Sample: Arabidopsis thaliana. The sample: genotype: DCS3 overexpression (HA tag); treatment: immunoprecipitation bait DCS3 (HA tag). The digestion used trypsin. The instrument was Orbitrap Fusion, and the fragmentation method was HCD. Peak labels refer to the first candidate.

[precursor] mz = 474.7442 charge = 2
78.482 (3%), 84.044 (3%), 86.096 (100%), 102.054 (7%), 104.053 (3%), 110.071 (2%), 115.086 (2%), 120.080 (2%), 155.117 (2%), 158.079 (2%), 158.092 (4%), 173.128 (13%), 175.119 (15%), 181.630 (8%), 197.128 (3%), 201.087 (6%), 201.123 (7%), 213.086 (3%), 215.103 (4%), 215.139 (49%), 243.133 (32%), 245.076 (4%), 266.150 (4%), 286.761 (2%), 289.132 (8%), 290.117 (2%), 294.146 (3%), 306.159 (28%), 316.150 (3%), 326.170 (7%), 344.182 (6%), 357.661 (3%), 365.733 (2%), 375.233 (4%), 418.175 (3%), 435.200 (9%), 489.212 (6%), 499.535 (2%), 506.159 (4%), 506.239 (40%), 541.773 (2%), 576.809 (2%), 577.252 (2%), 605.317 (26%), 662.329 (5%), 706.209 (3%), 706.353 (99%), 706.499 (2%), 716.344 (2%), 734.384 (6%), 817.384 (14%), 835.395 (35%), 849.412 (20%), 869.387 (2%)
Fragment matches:
  175.12 y1 +R
  306.16 y2 +M
  435.20 y3 +E
  506.24 y4 +A
  706.35 y6 +TV
  835.40 y7 +E
  243.13 b2 +IE
  344.18 b3 +T
  158.09 y1-17
  289.13 y2-17
  418.18 y3-17
  489.21 y4-17
  817.38 y7-18
  326.17 b3-18
  215.14 a2
  173.13 TV-28 internal
  201.09 AE internal
  201.12 TV internal
  84.04 immonium E-18
  86.10 immonium L/I
  102.05 immonium E
  104.05 immonium M
Match: IETVAEMR
Reliability: 99%
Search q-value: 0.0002 | Order not shown by the fragments: none